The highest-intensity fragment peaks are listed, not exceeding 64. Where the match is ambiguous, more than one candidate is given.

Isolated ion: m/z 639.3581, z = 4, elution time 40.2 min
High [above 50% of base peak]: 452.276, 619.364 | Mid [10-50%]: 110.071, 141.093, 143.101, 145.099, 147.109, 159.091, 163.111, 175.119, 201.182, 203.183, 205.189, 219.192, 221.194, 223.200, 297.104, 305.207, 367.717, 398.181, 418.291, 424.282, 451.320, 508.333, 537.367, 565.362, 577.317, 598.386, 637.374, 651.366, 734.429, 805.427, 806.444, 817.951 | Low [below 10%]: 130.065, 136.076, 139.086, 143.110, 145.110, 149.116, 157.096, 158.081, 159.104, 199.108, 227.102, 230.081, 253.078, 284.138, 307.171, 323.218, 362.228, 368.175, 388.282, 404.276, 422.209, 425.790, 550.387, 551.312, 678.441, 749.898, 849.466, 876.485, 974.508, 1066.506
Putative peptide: (itraq8)-GTNLDK(itraq8)PWNWPEGK(itraq8)
Posterior probability: 0.99
Molecular formula: C96[13C]21H180N29[15N]3O31 | Error: -2.9 ppm | Intensity explained: 23% | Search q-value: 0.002 | From protein: Alpha glucosidase (C7M84_017722, A0A423SJF6) | Taxon: Penaeus vannamei | Precursor neutral mass: 2553.403 Da | Termini: one end was not made by the enzyme | Residues the ladder does not order: T2-N3, L4-D5, P7-N9, G13-K14
Peak identities:
508.333  y2
637.374  y3
734.429  y4
367.717  y4++
362.228  b1
577.317  b3
805.427  b5
619.364  b6++
817.951  b9++
159.091  imm(W)
305.207  cleaved tag

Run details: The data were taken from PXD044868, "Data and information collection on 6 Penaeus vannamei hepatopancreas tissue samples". Sample from Penaeus vannamei. Sample details: material: hepatopancreas; treatment: white spot syndrome virus infection; time: 12 h post infection. Digest: trypsin. Acquisition instrument: Q Exactive HF.